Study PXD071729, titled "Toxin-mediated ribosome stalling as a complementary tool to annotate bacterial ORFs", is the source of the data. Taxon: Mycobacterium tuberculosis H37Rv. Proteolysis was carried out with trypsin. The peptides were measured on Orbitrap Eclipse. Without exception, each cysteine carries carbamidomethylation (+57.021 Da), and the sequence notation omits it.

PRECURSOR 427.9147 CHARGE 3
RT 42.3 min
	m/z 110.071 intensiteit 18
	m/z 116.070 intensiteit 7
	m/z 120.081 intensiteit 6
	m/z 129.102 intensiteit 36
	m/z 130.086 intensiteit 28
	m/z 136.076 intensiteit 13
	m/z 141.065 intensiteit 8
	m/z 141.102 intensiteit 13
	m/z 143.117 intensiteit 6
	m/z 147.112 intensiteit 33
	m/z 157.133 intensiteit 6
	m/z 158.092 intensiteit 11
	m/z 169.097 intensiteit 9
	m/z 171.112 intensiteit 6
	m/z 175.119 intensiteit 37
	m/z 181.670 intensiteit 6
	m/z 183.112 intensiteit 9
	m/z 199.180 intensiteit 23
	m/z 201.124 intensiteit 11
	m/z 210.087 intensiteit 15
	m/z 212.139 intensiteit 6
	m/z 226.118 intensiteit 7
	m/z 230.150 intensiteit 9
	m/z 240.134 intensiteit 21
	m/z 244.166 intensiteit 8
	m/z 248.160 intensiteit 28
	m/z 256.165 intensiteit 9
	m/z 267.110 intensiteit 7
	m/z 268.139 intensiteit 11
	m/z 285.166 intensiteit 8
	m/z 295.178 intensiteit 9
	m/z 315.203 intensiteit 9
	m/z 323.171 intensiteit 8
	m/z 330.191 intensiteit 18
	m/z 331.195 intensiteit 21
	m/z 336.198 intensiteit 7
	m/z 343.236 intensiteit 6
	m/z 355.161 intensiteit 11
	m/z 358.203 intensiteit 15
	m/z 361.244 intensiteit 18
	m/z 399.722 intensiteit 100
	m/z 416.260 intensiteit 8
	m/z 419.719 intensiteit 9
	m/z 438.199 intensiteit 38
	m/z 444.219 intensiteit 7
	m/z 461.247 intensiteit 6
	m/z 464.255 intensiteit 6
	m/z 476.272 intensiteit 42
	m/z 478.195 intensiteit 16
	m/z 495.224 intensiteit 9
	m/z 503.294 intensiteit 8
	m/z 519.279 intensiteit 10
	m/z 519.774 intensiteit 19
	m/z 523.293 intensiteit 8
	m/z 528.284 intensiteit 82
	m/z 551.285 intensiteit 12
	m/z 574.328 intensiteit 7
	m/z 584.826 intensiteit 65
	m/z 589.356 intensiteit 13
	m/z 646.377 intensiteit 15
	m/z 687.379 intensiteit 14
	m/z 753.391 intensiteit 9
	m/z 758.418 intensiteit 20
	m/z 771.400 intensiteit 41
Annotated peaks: 175.119 y(1); 416.260 y(4); 771.400 y(7); 464.255 y(8)^2+; 528.284 y(9)^2+; 584.826 y(10)^2+; 158.092 y(1)-17; 753.391 y(7)-18; 519.279 y(9)-18^2+; 519.774 y(9)-17^2+; 199.180 a(2)
Hits:
1. LLQRPEEVAAR 99%
Modifications: none | Matched intensity: 28% | Bonds covered: 6 of 10 | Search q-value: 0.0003 | Protein match: Small ribosomal subunit protein uS5 (rpsE, P9WH33) | Location: 177-187 | Organism: Mycobacterium tuberculosis